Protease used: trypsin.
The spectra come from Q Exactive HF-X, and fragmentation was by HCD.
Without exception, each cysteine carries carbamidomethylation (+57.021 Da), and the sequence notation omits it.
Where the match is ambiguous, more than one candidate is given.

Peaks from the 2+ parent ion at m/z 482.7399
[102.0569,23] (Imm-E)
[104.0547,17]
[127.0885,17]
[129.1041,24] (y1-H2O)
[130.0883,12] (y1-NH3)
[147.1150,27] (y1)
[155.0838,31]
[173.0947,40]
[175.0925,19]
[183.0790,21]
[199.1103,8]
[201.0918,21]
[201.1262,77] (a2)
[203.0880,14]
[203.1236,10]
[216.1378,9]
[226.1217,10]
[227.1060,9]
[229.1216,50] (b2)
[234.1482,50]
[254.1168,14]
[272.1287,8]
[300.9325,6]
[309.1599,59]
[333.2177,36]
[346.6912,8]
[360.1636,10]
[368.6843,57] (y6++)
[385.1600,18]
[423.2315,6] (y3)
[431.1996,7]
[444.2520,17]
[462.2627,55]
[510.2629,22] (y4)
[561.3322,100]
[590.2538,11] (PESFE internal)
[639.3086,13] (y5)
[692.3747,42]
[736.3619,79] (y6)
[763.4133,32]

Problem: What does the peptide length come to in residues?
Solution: Its length is 8 residues.

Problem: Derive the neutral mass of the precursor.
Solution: 963.465 Da, calculated as (m/z − 1.00728) × 2.

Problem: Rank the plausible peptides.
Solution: VEPESFEK
Estimated confidence: secure, 99%

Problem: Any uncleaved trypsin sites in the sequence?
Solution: The peptide contains none.

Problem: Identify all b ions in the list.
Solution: b2.

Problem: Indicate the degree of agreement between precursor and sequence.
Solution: The mass error is +10.7 ppm, as the calculated m/z is 482.7347.